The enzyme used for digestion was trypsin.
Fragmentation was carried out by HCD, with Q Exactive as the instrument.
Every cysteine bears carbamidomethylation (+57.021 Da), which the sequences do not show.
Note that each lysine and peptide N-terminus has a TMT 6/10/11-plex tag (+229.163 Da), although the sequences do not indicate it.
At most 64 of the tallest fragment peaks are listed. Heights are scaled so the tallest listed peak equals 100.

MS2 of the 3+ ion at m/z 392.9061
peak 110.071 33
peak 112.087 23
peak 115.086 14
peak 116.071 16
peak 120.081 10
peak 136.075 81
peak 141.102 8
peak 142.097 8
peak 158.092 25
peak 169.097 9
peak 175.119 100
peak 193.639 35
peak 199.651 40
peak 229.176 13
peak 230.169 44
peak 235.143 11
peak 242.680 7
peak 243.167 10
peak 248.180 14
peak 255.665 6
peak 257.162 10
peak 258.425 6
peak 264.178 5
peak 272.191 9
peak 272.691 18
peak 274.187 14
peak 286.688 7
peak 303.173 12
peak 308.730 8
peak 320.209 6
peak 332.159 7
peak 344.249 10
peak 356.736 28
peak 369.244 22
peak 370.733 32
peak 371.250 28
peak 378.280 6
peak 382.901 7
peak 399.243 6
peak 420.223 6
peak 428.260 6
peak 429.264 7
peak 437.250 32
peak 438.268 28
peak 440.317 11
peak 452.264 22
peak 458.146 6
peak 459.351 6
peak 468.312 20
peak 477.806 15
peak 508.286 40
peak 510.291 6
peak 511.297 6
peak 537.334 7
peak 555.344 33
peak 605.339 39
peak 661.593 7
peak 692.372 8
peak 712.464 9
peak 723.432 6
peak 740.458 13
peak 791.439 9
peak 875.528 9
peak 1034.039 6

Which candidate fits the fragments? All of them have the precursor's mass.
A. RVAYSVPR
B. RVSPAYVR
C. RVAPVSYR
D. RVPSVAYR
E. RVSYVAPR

The peptide is RVSPAYVR (B).

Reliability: almost certain, 99%
Assignments:
mz,ion
112.087,immonium R-NH3
136.075,immonium Y
141.102,internal PA-CO
158.092,y1-NH3+
169.097,internal PA
175.119,y1+
193.639,b1++
230.169,cleaved tag
257.162,y2-NH3+
274.187,y2+
286.688,b3++
303.173,y5++
332.159,internal PAY
370.733,b5++
420.223,y3-NH3+
437.250,y3+
452.264,b6++
468.312,b2-NH3+
508.286,y4+
555.344,b3-NH3+
605.339,y5+
692.372,y6+
712.464,a5+
723.432,b5-NH3+
740.458,b5+
791.439,y7+